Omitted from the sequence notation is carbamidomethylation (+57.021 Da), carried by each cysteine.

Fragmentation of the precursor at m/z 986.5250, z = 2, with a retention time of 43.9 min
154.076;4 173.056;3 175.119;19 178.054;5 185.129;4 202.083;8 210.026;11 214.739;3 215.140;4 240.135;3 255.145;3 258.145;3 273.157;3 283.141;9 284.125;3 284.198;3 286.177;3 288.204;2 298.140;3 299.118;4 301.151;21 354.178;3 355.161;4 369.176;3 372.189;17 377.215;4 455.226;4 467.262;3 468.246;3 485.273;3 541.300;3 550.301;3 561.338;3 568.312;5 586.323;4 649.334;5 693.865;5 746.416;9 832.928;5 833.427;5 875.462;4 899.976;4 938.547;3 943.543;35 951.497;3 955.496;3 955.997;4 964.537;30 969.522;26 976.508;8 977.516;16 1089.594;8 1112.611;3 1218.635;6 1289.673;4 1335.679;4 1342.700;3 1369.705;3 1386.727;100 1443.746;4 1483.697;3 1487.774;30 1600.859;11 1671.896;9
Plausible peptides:
1) NSVALTPAELTEGQALTTR: 99%
Modifications: none | Calculated mass: 1971.0273 Da | Precursor mass error: +4.1 ppm | Share of listed intensity explained: 65% | Protein's organism: Candidatus Nitrospira | Measured neutral mass: 1971.035 Da | Order not shown by the fragments: N1-S2, G13-Q14, A15-L16
Peak annotations: 1386.727 y13, 1487.774 y14, 301.151 b3, 175.119 y1, 372.189 b4, 977.516 prec-H2O++, 1600.859 y15, 746.416 y7, 1671.896 y16, 283.141 b3-H2O, 976.508 y9, 1089.594 y10, 202.083 b2, 1218.635 y11, 568.312 b6-H2O, 693.865 y13++, 355.161 b4-NH3, 875.462 y8, 586.323 b6, 377.215 y3, 1289.673 y12, 185.129 internal-AL, 215.140 internal-LT, 467.262 b5-H2O, 485.273 b5, 468.246 b5-NH3, 258.145 internal-SVA, 298.140 internal-PAE, 354.178 b4-H2O, 284.125 b3-NH3, 273.157 a3, 286.177 internal-ALT, 284.198 internal-VAL, 561.338 y5, 1369.705 y13-NH3, 240.135 internal-SVA-H2O

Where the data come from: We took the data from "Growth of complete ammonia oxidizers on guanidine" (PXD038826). Taxonomy: Candidatus Nitrospira inopinata. Cells lysed in urea/thiourea, reduced with DTT, alkylated with iodoacetamide, trypsin digested, desalted on C18 ZipTips; nanoLC-MS on Q Exactive HF, Orbitrap MS 350-1550 m/z at 120,000 resolution. Enzyme used for proteolysis: trypsin. Instrument = Q Exactive HF; fragmentation = HCD.